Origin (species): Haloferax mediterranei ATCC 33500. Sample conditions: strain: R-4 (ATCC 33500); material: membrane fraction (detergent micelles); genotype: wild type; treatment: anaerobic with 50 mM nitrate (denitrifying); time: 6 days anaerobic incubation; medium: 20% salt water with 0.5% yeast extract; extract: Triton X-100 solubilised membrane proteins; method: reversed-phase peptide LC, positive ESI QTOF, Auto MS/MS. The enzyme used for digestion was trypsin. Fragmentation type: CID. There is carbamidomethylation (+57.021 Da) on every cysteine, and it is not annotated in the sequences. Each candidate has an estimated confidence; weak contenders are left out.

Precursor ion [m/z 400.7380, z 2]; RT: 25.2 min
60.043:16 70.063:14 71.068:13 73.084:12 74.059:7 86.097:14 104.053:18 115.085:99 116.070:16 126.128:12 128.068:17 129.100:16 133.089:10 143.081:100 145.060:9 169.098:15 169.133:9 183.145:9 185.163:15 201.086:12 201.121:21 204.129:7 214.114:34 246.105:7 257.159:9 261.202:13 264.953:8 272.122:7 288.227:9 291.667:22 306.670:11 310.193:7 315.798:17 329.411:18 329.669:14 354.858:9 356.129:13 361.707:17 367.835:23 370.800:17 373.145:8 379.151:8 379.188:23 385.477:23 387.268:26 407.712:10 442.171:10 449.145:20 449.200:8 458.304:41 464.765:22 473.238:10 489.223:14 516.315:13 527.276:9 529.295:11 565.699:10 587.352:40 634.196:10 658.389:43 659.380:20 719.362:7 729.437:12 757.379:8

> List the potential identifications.
AAAEALVR
Confidence: 99%

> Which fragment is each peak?
- 387.27: y3 +LVR
- 458.30: y4 +A
- 587.35: y5 +E
- 658.39: y6 +A
- 729.44: y7 +A
- 143.08: b2 +AA
- 527.28: b6
- 257.16: y2-NH3
- 115.09: a2
- 272.12: internal-AAE
- 86.10: immonium L/I

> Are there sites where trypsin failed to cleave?
No missed sites.

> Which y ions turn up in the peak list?
y3, y4, y5, y6 and y7.